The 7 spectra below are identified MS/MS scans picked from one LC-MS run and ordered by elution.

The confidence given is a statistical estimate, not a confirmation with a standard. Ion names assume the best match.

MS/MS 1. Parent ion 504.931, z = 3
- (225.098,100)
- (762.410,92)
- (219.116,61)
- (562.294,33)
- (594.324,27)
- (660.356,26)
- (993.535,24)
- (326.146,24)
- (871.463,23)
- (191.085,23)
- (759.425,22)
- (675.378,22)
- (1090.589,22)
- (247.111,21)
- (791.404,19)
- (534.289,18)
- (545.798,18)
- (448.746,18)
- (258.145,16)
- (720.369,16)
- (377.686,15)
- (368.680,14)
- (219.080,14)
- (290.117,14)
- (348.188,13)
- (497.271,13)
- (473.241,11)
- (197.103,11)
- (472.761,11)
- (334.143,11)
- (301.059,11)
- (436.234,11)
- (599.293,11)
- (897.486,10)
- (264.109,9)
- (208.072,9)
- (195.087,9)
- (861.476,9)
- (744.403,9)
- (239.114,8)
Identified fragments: [(660.356, "y6"), (759.425, "y7"), (448.746, "y8^2"), (993.535, "y9"), (497.271, "y9^2"), (1090.589, "y10"), (545.798, "y10^2"), (594.324, "y11^2"), (225.098, "b2"), (326.146, "b3"), (377.686, "b7^2"), (258.145, "y2-H2O"), (599.293, "b6-H2O"), (368.680, "b7-H2O^2"), (197.103, "a2"), (239.114, "int. HT")]
Leading candidate: SHTPPPHVIEAAEK
Assignment confidence: high
Modifications: none; Theoretical neutral mass: 1511.7732 Da; Bond coverage: 7 of 13; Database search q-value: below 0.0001; Organism: Chlorobaculum tepidum
Looks chimeric with: M[Oxidation]VSISNVSR, charge 2, m/z 504.76; its peaks: b2 247.111, b3 334.143, y5 562.294, y6 675.378, y7 762.410, y8 861.476

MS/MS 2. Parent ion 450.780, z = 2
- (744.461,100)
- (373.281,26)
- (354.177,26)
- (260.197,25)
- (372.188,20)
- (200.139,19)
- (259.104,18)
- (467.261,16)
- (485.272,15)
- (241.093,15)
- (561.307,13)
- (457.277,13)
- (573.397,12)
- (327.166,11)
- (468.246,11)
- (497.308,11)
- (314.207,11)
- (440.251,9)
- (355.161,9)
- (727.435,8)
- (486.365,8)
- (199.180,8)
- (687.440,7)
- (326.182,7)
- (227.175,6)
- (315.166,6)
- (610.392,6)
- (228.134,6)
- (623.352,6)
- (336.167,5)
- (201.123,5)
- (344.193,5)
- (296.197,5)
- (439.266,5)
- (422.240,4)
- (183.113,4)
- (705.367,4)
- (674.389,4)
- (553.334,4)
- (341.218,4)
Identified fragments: [(260.197, "y2"), (373.281, "y3"), (486.365, "y4"), (573.397, "y5"), (687.440, "y6"), (744.461, "y7"), (727.435, "y7-NH3"), (623.352, "b7-H2O"), (241.093, "int. GNS-H2O"), (259.104, "int. GNS"), (296.197, "int. SIL-H2O"), (314.207, "int. SIL"), (315.166, "int. NSI"), (372.188, "int. GNSI")]
Leading candidate: GVGNSILIK
Assignment confidence: high
Modifications: none; Theoretical neutral mass: 899.5440 Da; Bond coverage: 6 of 8; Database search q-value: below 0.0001; Organism: Chlorobaculum tepidum

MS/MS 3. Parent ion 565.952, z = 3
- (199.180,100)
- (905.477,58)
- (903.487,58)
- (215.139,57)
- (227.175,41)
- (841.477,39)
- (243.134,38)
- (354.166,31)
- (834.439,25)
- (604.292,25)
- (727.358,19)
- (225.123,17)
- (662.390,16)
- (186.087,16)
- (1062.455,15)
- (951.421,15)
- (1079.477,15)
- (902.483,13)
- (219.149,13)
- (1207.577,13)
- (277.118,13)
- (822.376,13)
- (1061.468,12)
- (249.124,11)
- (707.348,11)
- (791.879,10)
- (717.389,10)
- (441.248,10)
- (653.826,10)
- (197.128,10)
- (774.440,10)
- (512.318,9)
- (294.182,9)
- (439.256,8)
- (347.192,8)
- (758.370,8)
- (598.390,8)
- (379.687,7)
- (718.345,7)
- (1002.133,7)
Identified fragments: [(294.182, "y2"), (441.248, "y3"), (707.348, "y5"), (822.376, "y6"), (951.421, "y7"), (1079.477, "y8"), (1207.577, "y9"), (604.292, "y9^2"), (653.826, "y10^2"), (727.358, "y11^2"), (791.879, "y12^2"), (243.134, "b2"), (1061.468, "y8-H2O"), (1062.455, "y8-NH3"), (718.345, "y11-H2O^2"), (225.123, "b2-H2O"), (215.139, "a2")]
Leading candidate: LEFVKQEDHEFFK
Assignment confidence: high
Modifications: none; Theoretical neutral mass: 1694.8304 Da; Bond coverage: 10 of 12; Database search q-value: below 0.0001; Organism: Chlorobaculum tepidum

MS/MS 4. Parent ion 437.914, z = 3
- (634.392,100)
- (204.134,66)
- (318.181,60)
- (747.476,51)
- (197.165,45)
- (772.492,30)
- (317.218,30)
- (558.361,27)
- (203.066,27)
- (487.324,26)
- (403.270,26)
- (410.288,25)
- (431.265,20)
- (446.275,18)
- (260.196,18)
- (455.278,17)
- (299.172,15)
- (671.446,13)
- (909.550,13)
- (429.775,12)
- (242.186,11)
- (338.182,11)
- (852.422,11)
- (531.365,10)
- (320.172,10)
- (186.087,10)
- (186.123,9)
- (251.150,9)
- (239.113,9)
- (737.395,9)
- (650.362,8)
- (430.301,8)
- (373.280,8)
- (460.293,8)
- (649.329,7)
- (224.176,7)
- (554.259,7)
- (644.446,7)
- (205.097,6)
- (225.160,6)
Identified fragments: [(260.196, "y2"), (373.280, "y3"), (558.361, "y5"), (671.446, "y6"), (772.492, "y7"), (909.550, "y8"), (455.278, "y8^2"), (203.066, "b2"), (446.275, "y8-H2O^2"), (299.172, "int. IGQ"), (320.172, "int. SLH-H2O"), (338.182, "int. SLH")]
Leading candidate: SDSLHTIGQLLK
Assignment confidence: high
Modifications: none; Theoretical neutral mass: 1310.7194 Da; Bond coverage: 7 of 11; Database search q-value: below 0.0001; Organism: Chlorobaculum tepidum
Looks chimeric with: KIFGLIGK, charge 2, m/z 438.29; its peaks: y2 204.134, b2 242.186, y3 317.218, y4 430.301, y5 487.324, y6 634.392, y7 747.476

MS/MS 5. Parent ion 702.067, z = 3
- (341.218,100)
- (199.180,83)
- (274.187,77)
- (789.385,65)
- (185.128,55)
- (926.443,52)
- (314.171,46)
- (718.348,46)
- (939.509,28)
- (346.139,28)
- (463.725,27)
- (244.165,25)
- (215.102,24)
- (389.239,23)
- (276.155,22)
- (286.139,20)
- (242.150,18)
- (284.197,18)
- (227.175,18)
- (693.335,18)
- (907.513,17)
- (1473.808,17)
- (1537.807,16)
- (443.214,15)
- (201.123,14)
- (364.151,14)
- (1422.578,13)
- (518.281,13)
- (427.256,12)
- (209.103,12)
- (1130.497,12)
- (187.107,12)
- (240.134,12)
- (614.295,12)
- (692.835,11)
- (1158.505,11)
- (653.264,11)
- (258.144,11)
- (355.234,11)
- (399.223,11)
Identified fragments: [(244.165, "y2"), (341.218, "y3"), (939.509, "y18^2"), (227.175, "b2"), (284.197, "b3"), (355.234, "b4"), (907.513, "y18-CH4SO^2"), (199.180, "a2"), (242.150, "int. IGA")]
Leading candidate: LIGALIM[Oxidation]AHSDDKGLVLPPK
Assignment confidence: fairly high
Modifications: oxidation on M7; Theoretical neutral mass: 2103.1762 Da; Bond coverage: 5 of 19; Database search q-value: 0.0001; Organism: Chlorobaculum tepidum

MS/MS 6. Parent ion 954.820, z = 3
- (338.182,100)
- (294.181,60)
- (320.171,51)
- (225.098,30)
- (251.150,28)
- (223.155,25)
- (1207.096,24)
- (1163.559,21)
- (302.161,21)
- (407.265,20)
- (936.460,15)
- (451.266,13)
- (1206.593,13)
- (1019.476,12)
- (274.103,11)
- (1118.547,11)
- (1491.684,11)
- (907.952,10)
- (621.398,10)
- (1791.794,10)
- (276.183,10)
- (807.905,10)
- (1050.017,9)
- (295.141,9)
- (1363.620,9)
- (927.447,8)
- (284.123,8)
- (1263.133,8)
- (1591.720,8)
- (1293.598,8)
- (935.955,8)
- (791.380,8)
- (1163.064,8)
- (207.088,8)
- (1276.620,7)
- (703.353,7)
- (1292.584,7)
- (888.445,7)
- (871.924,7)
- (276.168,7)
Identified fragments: [(294.181, "y2"), (407.265, "y3"), (621.398, "y5"), (1163.064, "y21^2"), (1206.593, "y22^2"), (1263.133, "y23^2"), (338.182, "b3"), (451.266, "b4"), (871.924, "b15^2"), (935.955, "b17^2"), (276.168, "y2-H2O"), (320.171, "b3-H2O"), (927.447, "b17-NH3^2"), (1276.620, "b24-NH3^2"), (207.088, "int. SH-H2O"), (223.155, "int. HL-CO"), (225.098, "int. SH"), (251.150, "int. HL"), (274.103, "int. GDT"), (936.460, "b17^2 isotope"), (1163.559, "y21^2 isotope"), (1207.096, "y22^2 isotope")]
Leading candidate: ISHLSNLTMRPFTDEAGAQGDTLIFK
Assignment confidence: fairly high
Modifications: none; Theoretical neutral mass: 2861.4382 Da; Bond coverage: 8 of 25; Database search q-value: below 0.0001; Organism: Chlorobaculum tepidum

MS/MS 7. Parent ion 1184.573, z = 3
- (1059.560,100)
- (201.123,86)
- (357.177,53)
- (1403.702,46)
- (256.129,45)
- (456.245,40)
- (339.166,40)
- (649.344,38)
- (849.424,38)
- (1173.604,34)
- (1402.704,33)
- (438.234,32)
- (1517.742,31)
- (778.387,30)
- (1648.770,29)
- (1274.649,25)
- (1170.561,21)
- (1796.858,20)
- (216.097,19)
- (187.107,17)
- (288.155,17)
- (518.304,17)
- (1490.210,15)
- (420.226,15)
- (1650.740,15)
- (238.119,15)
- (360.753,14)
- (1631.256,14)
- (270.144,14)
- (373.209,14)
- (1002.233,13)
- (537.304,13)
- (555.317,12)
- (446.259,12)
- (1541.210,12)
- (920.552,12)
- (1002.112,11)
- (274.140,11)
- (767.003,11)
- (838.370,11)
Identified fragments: [(518.304, "y4"), (649.344, "y5"), (778.387, "y6"), (849.424, "y7"), (1059.560, "y9"), (1173.604, "y10"), (1274.649, "y11"), (1402.704, "y12"), (1517.742, "y13"), (1648.770, "y14"), (1490.210, "y26^2"), (201.123, "b2"), (288.155, "b3"), (270.144, "b3-H2O"), (357.177, "b4-H2O"), (456.245, "b5-H2O"), (555.317, "b6-H2O"), (187.107, "int. VS"), (216.097, "int. SQ"), (256.129, "int. VSS-H2O"), (274.140, "int. VSS"), (373.209, "int. VSSV"), (1403.702, "y12 isotope")]
Leading candidate: TVSSVVSSFFATSQLSQFMDQTNPLAEMTNKR
Assignment confidence: fairly high
Modifications: none; Theoretical neutral mass: 3550.7072 Da; Bond coverage: 13 of 31; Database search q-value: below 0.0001; Organism: Chlorobaculum tepidum

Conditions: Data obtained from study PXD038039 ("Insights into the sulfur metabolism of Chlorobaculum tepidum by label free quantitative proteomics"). Organism of origin: Chlorobaculum tepidum TLS. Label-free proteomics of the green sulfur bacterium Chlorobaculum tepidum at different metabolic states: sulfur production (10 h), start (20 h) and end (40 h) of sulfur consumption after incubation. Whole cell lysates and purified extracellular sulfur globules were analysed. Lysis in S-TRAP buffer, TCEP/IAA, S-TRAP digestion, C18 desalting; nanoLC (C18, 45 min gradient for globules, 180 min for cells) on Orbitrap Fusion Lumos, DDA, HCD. For digestion, trypsin was used. Acquired with HCD fragmentation.